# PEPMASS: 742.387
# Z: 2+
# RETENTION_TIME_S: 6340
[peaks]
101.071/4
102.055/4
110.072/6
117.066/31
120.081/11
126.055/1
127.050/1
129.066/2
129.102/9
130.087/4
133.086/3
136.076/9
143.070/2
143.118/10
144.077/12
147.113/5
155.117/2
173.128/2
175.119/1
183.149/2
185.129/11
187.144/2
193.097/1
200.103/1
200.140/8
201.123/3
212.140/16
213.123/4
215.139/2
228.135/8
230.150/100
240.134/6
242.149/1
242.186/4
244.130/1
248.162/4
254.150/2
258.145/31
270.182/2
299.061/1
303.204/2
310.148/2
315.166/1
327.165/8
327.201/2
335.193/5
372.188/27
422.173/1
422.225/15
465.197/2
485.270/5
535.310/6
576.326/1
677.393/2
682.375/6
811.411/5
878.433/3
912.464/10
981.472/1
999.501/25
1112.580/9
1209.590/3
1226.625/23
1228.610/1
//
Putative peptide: [Carbamidomethyl]-SLNLSTEFISSTK
Confidence in the match: 70%
Other candidates: none in contention
Precursor neutral mass: 1482.759 Da
What each peak is:
* 230.150 = a2
* 117.066 = a1
* 258.145 = b2
* 372.188 = b3
* 999.501 = y9
* 1226.625 = y11
* 422.225 = y4
* 120.081 = imm. F
* 912.464 = y8
* 1112.580 = y10
* 129.102 = y1-H2O
* 228.135 = int. LN
* 200.140 = int. LN-CO
* 535.310 = y5
* 240.134 = b2-H2O
* 682.375 = y6
* 485.270 = b4
* 147.113 = y1
* 811.411 = y7
* 335.193 = y3
* 102.055 = imm. E
* 248.162 = y2
* 130.087 = y1-NH3
* 1209.590 = y11-NH3
* 201.123 = int. LS
* 173.128 = int. LS-CO
* 465.197 = int. STEF
* 315.166 = int. NLS

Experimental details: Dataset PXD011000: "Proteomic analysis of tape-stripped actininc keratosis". The sample was prepared from Homo sapiens. Tape-stripped stratum corneum; RapiGest extraction with sonication and heating, TCEP reduction, iodoacetamide alkylation, trypsin digestion, Oasis HLB desalting; label-free LC-MS/MS on Q Exactive. Experimental condition: material: skin stratum corneum (tape strip); clinical group: actinic keratosis lesion. The peptides come from proteins digested with trypsin. Measured on Q Exactive (HCD).